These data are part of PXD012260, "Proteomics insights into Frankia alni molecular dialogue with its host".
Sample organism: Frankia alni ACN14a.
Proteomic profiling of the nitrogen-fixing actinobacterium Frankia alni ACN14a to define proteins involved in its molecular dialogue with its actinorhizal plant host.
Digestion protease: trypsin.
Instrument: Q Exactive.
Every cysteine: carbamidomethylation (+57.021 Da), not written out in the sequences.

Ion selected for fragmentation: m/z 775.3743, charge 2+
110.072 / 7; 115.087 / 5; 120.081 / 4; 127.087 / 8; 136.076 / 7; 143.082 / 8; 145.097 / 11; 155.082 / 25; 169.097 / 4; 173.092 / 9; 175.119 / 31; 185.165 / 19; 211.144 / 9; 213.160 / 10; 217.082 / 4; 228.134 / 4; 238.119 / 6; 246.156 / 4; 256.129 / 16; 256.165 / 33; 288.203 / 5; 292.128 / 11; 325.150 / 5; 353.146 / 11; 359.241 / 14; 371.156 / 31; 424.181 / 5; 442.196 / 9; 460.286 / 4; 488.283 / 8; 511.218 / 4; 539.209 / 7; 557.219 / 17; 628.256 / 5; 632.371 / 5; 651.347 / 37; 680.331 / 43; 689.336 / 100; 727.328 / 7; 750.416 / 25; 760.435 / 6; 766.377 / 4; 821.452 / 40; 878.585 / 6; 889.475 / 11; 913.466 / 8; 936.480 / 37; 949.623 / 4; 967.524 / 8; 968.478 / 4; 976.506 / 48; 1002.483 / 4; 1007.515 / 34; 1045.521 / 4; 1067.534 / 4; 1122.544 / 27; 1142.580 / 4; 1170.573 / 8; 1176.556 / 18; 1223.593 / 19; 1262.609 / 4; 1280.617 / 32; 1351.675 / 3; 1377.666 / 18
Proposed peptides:
- ATPGTDADAVYEALR (probable)
Mods: none
Molecular formula: C66H104N18O25
Calculated mass: 1548.7420 Da
Error: -5.1 ppm
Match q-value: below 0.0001
Residues the ladder does not order: A1-T2
Assigned peaks: imm(Y) 136.076; a2 145.097; b2-H2O 155.082; b2 173.092; y1 175.119; int TD 217.082; int TPG-H2O 238.119; int TPG 256.129; y2 288.203; y3 359.241; int PGTD 371.156; int PGTDA 442.196; y4 488.283; int PGTDAD 557.219; y5 651.347; y13-H2O^2+ 680.331; y13^2+ 689.336; y6 750.416; parent-H2O^2+ 766.377; y7 821.452; y8 936.480; y9 1007.515; y10 1122.544; y11 1223.593; y12-H2O 1262.609; y12 1280.617; y13 1377.666